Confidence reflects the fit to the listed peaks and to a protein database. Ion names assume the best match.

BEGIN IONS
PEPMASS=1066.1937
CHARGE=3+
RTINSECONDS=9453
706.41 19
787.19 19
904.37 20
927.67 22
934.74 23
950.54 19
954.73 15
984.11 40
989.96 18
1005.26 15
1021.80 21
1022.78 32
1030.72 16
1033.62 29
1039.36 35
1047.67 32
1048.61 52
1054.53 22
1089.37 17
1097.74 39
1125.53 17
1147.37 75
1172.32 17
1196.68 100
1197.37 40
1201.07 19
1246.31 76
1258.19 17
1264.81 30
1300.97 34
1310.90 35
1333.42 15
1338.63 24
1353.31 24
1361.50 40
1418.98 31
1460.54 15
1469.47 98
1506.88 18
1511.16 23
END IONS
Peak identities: y16²⁺ 927.67 | y17²⁺ 984.11 | y18²⁺ 1033.62 | y19²⁺ 1097.74 | y20²⁺ 1147.37 | y21²⁺ 1196.68 | y22²⁺ 1246.31 | y23²⁺ 1310.90 | y24²⁺ 1361.50 | y25²⁺ 1418.98 | y26²⁺ 1469.47 | b6 706.41 | b8 904.37 | b24²⁺ 1338.63 | b7-H2O 787.19
First choice: (+57.02)-SDTDTEVVVQVIEQFVNGGLETEEAFRK - 20% / SD(+57.02)TDTEVVVQVIEQFVNGGLETEEAFRK - 10%

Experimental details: Sampled organism(s): Bacillus subtilis subsp. subtilis str. 168. Recorded for this sample: strain: 168 trp+; material: cells; extract: trypsin digest; method: LTQ Orbitrap Elite, CID. Proteins were proteolysed with trypsin. Fragmentation by CID. The fragment scans are low resolution (about ±0.5 m/z).